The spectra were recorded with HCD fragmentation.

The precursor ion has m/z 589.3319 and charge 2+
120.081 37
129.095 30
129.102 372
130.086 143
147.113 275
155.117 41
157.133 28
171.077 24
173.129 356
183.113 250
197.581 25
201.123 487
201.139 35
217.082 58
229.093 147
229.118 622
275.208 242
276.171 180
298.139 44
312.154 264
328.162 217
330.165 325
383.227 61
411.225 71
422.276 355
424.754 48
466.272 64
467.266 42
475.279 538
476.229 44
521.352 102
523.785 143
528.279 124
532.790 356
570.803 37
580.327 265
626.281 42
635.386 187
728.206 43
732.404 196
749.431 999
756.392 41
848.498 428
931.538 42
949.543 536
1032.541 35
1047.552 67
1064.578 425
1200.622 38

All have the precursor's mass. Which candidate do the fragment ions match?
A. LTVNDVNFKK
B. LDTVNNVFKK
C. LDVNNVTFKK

B fits best.

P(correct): 99%
Ion assignments: y6 at 749.431, b2 at 229.118, y8++ at 475.279, y8 at 949.543, a2 at 201.123, y7 at 848.498, y9 at 1064.578, y1-H2O at 129.102, y9++ at 532.790, y3 at 422.276, b3 at 330.165, y1 at 147.113, p-H2O++ at 580.327, b3-H2O at 312.154, y2 at 275.208, internal-VNN at 328.162, y6-NH3 at 732.404, y5 at 635.386, internal-FK at 276.171, internal-NN at 229.093, y1-NH3 at 130.086, y9-H2O++ at 523.785, b4-H2O at 411.225, y9-NH3 at 1047.552, y8-H2O++ at 466.272, internal-DT at 217.082, y7++ at 424.754, y8-H2O at 931.538, b7 at 756.392, imm(F) at 120.081